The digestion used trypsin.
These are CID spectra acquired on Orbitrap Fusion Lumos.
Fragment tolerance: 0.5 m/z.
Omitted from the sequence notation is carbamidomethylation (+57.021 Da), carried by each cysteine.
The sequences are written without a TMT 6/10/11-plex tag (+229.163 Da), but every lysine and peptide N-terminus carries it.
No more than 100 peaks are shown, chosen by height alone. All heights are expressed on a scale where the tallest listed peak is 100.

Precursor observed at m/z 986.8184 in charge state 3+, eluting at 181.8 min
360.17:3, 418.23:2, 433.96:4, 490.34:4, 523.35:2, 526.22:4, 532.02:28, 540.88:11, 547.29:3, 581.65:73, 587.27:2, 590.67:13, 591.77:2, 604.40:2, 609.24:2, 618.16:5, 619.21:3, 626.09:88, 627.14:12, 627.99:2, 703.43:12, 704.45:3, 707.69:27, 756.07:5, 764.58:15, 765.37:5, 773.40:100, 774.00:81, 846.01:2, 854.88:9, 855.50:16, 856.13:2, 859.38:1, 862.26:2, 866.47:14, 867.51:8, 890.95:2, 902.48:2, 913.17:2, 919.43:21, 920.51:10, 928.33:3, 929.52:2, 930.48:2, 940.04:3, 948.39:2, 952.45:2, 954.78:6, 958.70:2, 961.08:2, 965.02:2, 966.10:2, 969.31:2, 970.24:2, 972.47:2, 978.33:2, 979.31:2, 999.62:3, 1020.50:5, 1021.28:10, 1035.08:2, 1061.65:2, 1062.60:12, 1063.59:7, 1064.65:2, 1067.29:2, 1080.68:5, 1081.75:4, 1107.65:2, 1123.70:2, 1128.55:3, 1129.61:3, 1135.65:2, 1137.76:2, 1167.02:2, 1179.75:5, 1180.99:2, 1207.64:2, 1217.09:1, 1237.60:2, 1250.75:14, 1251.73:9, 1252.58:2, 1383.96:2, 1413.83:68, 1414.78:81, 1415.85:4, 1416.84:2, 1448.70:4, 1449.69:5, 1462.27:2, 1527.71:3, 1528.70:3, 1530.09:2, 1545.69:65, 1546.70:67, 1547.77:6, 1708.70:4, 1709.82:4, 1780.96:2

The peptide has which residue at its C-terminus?
Arginine, R.

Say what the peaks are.
y4 at 547.29, y5 at 618.16, y8 at 919.43, y9 at 1020.50, y13 at 1448.70, y14 at 1545.69, y14^2 at 773.40, y15 at 1708.70, y15^2 at 854.88, y17^2 at 940.04, y20^2 at 1128.55, b2 at 490.34, b4 at 703.43, b5 at 866.47, b7 at 1080.68, b7^2 at 540.88, b8 at 1179.75, b8^2 at 590.67, b9 at 1250.75, b9^2 at 626.09, b10 at 1413.83, b10^2 at 707.69, y14-H2O at 1527.71, y14-H2O^2 at 764.58, b3-NH3 at 587.27, b7-H2O at 1062.60, b4 iso1 at 704.45, b5 iso1 at 867.51, y8 iso1 at 920.51, b9 iso1 at 1251.73, y13 iso1 at 1449.69, y14 iso1 at 1546.70, y15 iso1 at 1709.82

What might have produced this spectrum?
PYNVYITVAYPPDTDTPGFAEENR
How sure: 99%